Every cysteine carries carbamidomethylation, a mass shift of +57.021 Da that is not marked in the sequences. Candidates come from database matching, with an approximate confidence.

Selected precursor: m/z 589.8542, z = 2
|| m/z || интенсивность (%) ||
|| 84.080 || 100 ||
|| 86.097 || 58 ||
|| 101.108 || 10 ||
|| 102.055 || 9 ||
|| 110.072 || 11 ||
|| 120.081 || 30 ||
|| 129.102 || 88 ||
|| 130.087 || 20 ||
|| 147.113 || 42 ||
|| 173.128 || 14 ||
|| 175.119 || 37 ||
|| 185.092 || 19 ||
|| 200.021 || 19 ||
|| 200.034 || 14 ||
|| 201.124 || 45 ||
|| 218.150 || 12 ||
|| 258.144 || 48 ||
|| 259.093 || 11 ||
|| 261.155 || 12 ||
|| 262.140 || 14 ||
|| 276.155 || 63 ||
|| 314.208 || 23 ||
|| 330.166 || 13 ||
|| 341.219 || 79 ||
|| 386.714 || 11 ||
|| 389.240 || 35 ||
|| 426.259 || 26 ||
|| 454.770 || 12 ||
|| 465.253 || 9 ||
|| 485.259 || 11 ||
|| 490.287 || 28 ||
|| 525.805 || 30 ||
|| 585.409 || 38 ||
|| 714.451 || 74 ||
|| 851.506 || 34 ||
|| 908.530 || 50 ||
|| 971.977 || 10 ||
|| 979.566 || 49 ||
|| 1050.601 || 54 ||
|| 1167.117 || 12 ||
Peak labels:
84.080 K-17 immonium
714.451 y6
86.097 L/I immonium
1050.601 y10
908.530 y8
979.566 y9
585.409 y5
175.119 y1
851.506 y7
525.805 y10^2
490.287 y9^2
426.259 y7^2
454.770 y8^2
110.072 H immonium
101.108 a1
465.253 b5
102.055 E immonium
ID: KAAGHEVVVLR, probability 99%
Mods: none
Theoretical neutral mass: 1177.6931 Da
Mass error: +0.6 ppm
Intensity explained: 49%
Bond coverage: 7 of 10
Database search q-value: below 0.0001
From protein: 4-phosphoerythronate dehydrogenase (pdxB, A0A0B7GX89)
Location: 42-52
Precursor neutral mass: 1177.694 Da

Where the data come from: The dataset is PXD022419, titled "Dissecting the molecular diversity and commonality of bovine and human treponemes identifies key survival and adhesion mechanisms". Sample conditions: organism: Treponema phagedenis; material: cell pellet. Peptides were produced with trypsin as the protease. Mass spectrometer: Q Exactive.